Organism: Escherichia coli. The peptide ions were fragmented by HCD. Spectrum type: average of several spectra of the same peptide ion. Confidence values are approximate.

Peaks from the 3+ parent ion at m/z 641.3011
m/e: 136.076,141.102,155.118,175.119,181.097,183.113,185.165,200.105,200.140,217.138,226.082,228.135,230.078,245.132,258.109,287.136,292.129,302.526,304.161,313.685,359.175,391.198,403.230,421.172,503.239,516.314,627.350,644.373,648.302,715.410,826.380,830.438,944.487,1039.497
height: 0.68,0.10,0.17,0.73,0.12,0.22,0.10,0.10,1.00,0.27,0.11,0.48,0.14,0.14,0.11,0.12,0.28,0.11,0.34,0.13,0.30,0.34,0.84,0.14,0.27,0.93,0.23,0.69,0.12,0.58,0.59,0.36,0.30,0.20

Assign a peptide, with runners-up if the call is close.
NLYQESNENDAQIVER
Posterior probability: 0.99

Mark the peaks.
a_2 200.140
y_4 516.314
y_3 403.230
y_1 175.119
y_5 644.373
imm(Y) 136.076
y_6 715.410
b_2 228.135
y_7 830.438
b_3 391.198
y_2 304.161
y_8 944.487
int. YQ 292.129
y_5-NH3 627.350
int. ND 230.078
int. YQE 421.172
y_5-H2O++ 313.685
b_5 648.302
y_2-NH3 287.136
int. QE 258.109
int. AQ 200.105

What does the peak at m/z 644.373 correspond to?
m/z 644.373 corresponds to y_5, i.e. the last 5 residues (QIVER), charge 1+.

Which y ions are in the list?
y1, y2, y3, y4, y5, y6, y7 and y8.

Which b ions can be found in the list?
b2, b3 and b5.